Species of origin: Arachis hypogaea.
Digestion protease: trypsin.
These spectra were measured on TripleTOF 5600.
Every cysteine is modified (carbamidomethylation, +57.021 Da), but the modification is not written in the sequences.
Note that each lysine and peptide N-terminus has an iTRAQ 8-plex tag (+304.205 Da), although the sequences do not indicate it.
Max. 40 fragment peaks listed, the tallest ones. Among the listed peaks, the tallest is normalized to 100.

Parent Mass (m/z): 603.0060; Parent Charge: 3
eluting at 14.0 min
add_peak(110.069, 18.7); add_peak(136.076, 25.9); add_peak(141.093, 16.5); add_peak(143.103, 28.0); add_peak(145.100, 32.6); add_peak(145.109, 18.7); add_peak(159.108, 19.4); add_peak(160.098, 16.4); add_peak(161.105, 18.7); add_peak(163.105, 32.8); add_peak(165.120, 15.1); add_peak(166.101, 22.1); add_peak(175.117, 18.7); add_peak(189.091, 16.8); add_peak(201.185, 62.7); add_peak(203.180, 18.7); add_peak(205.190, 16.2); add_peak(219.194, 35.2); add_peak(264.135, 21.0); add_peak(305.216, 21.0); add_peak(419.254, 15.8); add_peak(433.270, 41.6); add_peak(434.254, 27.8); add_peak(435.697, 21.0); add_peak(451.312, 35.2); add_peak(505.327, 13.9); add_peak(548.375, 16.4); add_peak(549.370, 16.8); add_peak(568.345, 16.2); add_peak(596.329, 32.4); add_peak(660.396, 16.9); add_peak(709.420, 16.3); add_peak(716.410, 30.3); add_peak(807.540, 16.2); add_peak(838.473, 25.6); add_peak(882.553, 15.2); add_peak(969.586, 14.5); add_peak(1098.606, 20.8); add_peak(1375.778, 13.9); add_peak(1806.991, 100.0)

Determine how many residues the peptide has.
10 amino acid residues.

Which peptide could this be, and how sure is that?
QYIESGAFKR
Reliability: firm, 99%

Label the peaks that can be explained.
| m/z | ion |
|---|---|
| 136.08 | immonium Y |
| 175.12 | y1+ |
| 433.27 | b1+ |
| 568.35 | a2+ |
| 596.33 | b2+ |
| 709.42 | b3+ |
| 838.47 | b4+ |
| 882.55 | y5+ |
| 969.59 | y6+ |
| 1098.61 | y7+ |

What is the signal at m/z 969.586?
At m/z 969.586: y6+, corresponding to the last 6 residues (SGAFKR), charge 1+.